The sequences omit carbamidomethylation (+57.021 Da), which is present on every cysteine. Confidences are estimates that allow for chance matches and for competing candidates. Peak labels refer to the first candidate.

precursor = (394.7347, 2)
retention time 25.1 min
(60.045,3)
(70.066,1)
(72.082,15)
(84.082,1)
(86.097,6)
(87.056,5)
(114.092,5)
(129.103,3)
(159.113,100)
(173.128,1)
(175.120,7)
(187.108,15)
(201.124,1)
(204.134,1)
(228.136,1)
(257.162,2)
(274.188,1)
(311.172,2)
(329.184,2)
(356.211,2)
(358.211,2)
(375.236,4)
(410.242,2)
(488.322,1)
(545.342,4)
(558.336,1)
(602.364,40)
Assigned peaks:
* 175.120 = y1+
* 274.188 = y2+
* 375.236 = y3+
* 488.322 = y4+
* 545.342 = y5+
* 602.364 = y6+
* 187.108 = b2+
* 257.162 = y2-NH3+
* 358.211 = y3-NH3+
* 60.045 = a1+
* 159.113 = a2+
* 173.128 = int(TV-CO)
* 201.124 = int(TV)
* 228.136 = int(GGL)
* 329.184 = int(GGLT)
* 72.082 = immonium V
* 86.097 = immonium L/I
Hits: {"SVGGLTVR": "99%"}
Modifications: none
Calculated monoisotopic mass: 787.4552 Da
Error: -0.4 ppm
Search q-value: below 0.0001
Neutral mass: 787.455 Da

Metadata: Sample organism: Fusarium graminearum. Recorded for this sample: extract: stress granule-enriched fraction. Proteins were proteolysed with trypsin. Recorded on Q Exactive.